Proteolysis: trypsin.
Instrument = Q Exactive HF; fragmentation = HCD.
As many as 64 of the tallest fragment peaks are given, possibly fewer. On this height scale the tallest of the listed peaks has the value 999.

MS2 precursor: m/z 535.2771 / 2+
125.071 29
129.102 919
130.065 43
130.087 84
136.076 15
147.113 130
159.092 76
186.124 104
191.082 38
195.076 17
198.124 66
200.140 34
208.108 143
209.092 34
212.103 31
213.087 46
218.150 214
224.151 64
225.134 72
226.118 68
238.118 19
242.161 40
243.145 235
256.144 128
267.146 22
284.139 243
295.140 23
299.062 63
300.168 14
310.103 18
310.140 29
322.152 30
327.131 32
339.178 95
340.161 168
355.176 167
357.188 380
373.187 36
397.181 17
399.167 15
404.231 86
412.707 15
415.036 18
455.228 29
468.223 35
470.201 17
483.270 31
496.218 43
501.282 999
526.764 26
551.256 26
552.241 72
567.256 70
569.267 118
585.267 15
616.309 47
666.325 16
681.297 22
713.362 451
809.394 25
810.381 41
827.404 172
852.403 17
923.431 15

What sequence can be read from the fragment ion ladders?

The precursor ion (m/z 535.2771, charge 2+) has a neutral mass of 1068.540 Da.

y series, read from the C-terminus, beginning at water plus a proton (19.018):
y1 147.113: +128.095 = K
y2 218.150: +71.037 = A
y3 404.231: +186.081 = W
y4 501.282: +97.051 = P
y5 616.309: +115.027 = D
y6 713.362: +97.053 = P
y7 827.404: +114.042 = N
From: last y ion; to: whole peptide (MH+); difference: 242.14 = a gap that could be E + L/I, or K + N

We read the b series from the N-terminus, starting from a proton (1.007):
b 243.145: +242.138 = a gap that could be E + L/I, or K + N
b 357.188: +114.043 = N
b 569.267: +212.079 = a gap that could be D + P
b 666.325: +97.058 = P
b 852.403: +186.078 = W
b 923.431: +71.028 = A
Remainder from the last b ion to MH+ minus water: 128.11 = K

These steps get as far as [242.138]NPDPWAK, leaving the gaps open.

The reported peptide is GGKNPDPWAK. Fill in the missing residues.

242.138: GGK, 242.138 by calculation
Peptide mass: 1068.535 Da (calculated).

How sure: near certain
Peak assignments: 147.113 y1, 218.150 y2, 404.231 y3, 501.282 y4, 616.309 y5, 713.362 y6, 827.404 y7, 243.145 b3, 357.188 b4, 569.267 b6, 666.325 b7, 852.403 b8, 923.431 b9, 129.102 y1-H2O, 130.087 y1-NH3, 200.140 y2-H2O, 483.270 y4-H2O, 809.394 y7-H2O, 810.381 y7-NH3, 225.134 b3-H2O, 226.118 b3-NH3, 339.178 b4-H2O, 340.161 b4-NH3, 551.256 b6-H2O, 552.241 b6-NH3, 526.764 p-NH3++, 186.124 int GK, 212.103 int NP, 213.087 int PD, 256.144 int PW-CO, 284.139 int PW, 300.168 int GKN, 310.140 int PDP, 327.131 int NPD, 355.176 int PWA, 399.167 int DPW, 455.228 int KNPD, 470.201 int DPWA, 496.218 int PDPW, 567.256 int PDPWA, 159.092 W immonium